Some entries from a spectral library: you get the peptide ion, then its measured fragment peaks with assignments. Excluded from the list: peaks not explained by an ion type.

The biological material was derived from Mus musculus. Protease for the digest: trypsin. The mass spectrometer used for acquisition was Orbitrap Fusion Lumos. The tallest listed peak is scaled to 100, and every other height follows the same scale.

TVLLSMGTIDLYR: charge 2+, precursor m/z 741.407
- 173.129 100 (a2)
- 201.124 94 (b2)
- 175.120 41 (y1)
- 136.076 25 (imm Y)
- 1055.528 23 (y9)
- 837.450 23 (y7)
- 314.209 21 (b3)
- 968.493 9 (y8)
- 158.093 8 (y1-NH3)
- 296.200 7 (b3-H2O)
- 321.157 7 (y2-NH3)
- 679.372 7 (y5)
- 1168.600 7 (y10)
- 104.053 6 (imm M)
Certainty: very high, 99%